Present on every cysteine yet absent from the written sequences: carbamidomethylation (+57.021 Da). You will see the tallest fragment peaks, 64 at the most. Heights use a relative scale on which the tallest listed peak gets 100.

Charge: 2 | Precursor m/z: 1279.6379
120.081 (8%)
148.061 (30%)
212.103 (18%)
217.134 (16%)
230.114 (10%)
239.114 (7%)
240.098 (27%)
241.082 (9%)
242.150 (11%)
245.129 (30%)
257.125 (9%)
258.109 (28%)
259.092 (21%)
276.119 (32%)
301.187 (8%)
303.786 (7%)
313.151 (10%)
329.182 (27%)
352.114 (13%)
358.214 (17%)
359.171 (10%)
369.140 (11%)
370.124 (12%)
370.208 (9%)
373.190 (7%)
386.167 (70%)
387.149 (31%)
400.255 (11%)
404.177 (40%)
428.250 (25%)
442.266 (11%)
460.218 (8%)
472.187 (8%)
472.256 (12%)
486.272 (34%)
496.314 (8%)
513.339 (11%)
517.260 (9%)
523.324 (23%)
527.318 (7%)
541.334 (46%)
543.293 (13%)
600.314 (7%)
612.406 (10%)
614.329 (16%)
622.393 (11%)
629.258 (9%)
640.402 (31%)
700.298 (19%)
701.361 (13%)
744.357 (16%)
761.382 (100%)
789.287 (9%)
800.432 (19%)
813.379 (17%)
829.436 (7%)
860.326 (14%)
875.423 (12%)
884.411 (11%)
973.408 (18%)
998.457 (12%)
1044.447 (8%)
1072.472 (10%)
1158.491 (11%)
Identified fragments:
148.061  y1
276.119  y2
404.177  y3
517.260  y4
761.382  y6
875.423  y7
230.114  b3
329.182  b4
428.250  b5
541.334  b6
640.402  b7
800.432  b8
258.109  y2-H2O
259.092  y2-NH3
386.167  y3-H2O
387.149  y3-NH3
744.357  y6-NH3
212.103  b3-H2O
523.324  b6-H2O
622.393  b7-H2O
301.187  a4
400.255  a5
513.339  a6
612.406  a7
217.134  PF-CO internal
242.150  IQ internal
245.129  PF internal
257.125  QQ internal
358.214  PFI internal
359.171  NPF internal
370.208  IQQ internal
373.190  LVC internal
472.187  CPVD internal
472.256  VLVC internal
486.272  PFIQ internal
614.329  PFIQQ internal
629.258  PVDGME internal
120.081  F immonium
Peptide: GTAVVLVCPVDGMEAIANPFIQQE (0.99)
PTMs: only the fixed ones
Molecular formula: C112H180N28O36S2
Mass error: +2.2 ppm
Intensity explained: 74%
Backbone bonds with an ion: 12 of 23
Source protein: U6 snRNA-associated Sm-like protein LSm7 (LOC116290990, A0A6P8HMU2)
Residues the ladder does not order: G1-A3, P9-A17, P19-F20

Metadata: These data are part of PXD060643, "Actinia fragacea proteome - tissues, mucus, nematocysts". Species of origin: Actinia fragacea. The sample: extract: SDT buffer protein extract, trypsin digest. Proteins were cut into peptides with trypsin. Fragmentation: HCD; instrument: Q Exactive HF.